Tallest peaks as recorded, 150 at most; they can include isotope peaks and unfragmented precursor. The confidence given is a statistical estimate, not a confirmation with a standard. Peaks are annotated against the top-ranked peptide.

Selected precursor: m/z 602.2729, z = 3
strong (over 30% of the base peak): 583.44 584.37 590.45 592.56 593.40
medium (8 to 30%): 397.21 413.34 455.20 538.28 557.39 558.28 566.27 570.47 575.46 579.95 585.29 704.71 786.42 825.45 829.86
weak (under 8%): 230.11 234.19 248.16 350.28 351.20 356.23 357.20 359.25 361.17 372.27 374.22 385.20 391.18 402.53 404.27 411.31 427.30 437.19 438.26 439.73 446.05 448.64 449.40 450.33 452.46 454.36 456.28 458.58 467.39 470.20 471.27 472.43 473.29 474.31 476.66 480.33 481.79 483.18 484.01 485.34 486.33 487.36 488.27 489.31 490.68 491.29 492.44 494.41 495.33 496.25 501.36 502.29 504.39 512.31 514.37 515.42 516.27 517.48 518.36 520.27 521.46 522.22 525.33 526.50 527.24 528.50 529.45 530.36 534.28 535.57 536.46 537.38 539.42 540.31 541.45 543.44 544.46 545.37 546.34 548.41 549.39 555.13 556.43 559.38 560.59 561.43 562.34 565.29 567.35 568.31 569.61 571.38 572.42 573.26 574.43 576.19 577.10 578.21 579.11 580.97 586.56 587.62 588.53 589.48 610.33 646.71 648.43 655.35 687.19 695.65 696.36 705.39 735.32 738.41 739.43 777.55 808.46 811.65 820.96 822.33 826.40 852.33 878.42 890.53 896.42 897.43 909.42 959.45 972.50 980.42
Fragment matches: 234.19 y2 +SK, 397.21 y3 +Y, 610.33 y5 +NV, 738.41 y6 +Q, 825.45 y7 +S, 413.34 y7++, 735.32 b7, 822.33 b8 +S, 909.42 b9 +S, 455.20 b9++, 980.42 b10 +A, 704.71 b14++, 786.42 b15++ +Y, 570.47 y11-H2O++, 829.86 b16++ or y16-H2O++, 739.43 y6 13C, 826.40 y7 13C
Rank 1: KAGM[Oxidation]EN[Deamidated]SSSASQNVYSK, 95%
Modifications: oxidation on M4 and deamidation on N6
Chemical formula: C72H117N21O31S
Precursor mass error: +1.3 ppm
Explained intensity: 14%
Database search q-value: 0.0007
Protein: Flagellar hook-associated protein 2 (fliD, Q18CX9)
Species: Clostridioides difficile

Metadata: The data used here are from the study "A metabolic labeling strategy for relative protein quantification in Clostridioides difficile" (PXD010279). Sample from Clostridioides difficile 630. Sample details: strain: 630Δerm; material: cells; extract: cytosolic protein fraction; medium: brain heart infusion (BHI) complex medium; time: late exponential phase; internal standard: 15N-labelled cells grown on 15N-CDCM. Peptides were generated by digestion with trypsin. The measurements used LTQ Orbitrap Velos as the mass spectrometer and CID for fragmentation. Fragment m/z values are accurate only to about 0.5.